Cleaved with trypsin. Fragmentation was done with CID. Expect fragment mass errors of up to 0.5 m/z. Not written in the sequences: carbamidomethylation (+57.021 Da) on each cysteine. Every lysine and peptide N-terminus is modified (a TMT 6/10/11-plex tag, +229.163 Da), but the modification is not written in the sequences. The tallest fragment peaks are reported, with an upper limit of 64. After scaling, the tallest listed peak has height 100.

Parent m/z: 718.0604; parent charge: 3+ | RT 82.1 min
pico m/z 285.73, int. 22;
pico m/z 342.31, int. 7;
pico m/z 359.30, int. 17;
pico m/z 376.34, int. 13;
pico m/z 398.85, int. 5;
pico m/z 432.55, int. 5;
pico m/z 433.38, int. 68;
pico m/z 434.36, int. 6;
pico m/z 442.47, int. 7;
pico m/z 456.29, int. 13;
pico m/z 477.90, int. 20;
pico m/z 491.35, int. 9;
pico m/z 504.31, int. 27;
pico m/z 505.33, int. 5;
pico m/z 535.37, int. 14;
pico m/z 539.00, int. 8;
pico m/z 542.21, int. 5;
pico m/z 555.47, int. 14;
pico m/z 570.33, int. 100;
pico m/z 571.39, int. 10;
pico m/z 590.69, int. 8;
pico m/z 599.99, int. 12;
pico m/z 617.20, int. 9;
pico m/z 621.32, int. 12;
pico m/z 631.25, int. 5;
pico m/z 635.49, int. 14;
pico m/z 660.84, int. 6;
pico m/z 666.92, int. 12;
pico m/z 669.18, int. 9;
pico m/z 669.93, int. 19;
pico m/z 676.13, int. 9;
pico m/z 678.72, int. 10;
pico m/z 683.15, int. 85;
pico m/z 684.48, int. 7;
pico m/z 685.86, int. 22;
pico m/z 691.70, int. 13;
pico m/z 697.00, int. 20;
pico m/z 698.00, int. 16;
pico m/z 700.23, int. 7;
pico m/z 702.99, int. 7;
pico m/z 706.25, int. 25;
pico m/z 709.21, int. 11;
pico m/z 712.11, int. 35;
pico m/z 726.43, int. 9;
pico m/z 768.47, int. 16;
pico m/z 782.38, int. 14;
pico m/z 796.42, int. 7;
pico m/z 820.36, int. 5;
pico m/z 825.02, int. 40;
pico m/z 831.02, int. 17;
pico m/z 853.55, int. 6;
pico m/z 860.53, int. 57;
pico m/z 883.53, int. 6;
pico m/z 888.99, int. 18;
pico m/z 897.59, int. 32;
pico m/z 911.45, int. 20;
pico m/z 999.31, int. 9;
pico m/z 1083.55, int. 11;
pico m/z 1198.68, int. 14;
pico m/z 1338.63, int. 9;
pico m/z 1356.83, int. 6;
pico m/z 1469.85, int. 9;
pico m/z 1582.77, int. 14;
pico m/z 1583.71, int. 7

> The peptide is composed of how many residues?
16 residues long.

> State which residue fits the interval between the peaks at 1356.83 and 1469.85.
A residue mass of 113.08, that of leucine or isoleucine (L/I), matches the observed gap of 113.02.

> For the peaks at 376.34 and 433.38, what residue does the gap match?
A residue mass of 57.02, that of glycine (G), matches the observed gap of 57.04.

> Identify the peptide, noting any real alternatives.
EPVNLEGDDASLIHGK
ID confidence: very high

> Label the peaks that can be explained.
376.34 y1; 433.38 y2; 570.33 y3; 285.73 y3^2+; 683.15 y4; 342.31 y4^2+; 796.42 y5; 398.85 y5^2+; 883.53 y6; 442.47 y6^2+; 477.90 y7^2+; 535.37 y8^2+; 621.32 y10^2+; 685.86 y11^2+; 897.59 y15^2+; 456.29 b2; 555.47 b3; 669.18 b4; 782.38 b5; 911.45 b6; 1083.55 b8; 542.21 b8^2+; 1198.68 b9; 599.99 b9^2+; 635.49 b10^2+; 1356.83 b11; 678.72 b11^2+; 1469.85 b12; 1582.77 b13; 860.53 b14^2+; 590.69 b9-18^2+; 1338.63 b11-18; 669.93 b11-18^2+; 726.43 b12-18^2+; 359.30 b1 or y1-17; 712.11 precursor-18^3+; 434.36 y2 M+1; 571.39 y3 M+1; 1583.71 b13 M+1

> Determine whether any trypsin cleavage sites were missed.
Zero.

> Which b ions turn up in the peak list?
b2, b3, b4, b5, b6, b8, b9, b10, b11, b12, b13 and b14.

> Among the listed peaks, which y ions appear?
y1, y2, y3, y4, y5, y6, y7, y8, y10, y11 and y15.